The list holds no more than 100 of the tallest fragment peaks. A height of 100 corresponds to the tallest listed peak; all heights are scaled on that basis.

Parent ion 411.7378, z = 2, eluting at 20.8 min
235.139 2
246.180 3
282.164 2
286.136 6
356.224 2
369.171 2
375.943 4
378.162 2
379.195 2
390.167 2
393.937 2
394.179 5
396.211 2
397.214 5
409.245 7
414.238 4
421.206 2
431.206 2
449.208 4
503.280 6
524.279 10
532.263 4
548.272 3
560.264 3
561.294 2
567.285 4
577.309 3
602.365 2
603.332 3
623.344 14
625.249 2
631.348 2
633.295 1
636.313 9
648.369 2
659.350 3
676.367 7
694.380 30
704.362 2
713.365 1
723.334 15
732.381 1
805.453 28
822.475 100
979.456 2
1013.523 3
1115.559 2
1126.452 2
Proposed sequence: KAVDYVK
Est. probability: 99%
Also possible: none
Modifications: none | Chemical formula: C38H63N9O11 | Precursor mass error: -4.4 ppm | Intensity explained: 59% | Measured neutral mass: 821.461 Da
Assignments: y2 at 246.180; b4-17 at 397.214; y3 at 409.245; b4 at 414.238; int. AVDY at 449.208; y4 at 524.279; b5-17 at 560.264; b5 at 577.309; y5 at 623.344; b6-17 at 659.350; b6 at 676.367; y6 at 694.380; parent at 822.475

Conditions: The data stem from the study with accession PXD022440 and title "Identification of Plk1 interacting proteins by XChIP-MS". The sample comes from Xenopus laevis. The study asks which chromatin-bound and nuclear proteins interact with Polo-like kinase 1 during unperturbed DNA replication in Xenopus egg extracts. Sperm nuclei replicated in extract for 15 or 60 minutes were cross-linked, their chromatin was sheared, and it was immunoprecipitated with anti-Plk1 or pre-immune control serum before shotgun proteomics. Proteolysis: trypsin. The mass spectrometer was TripleTOF 4600.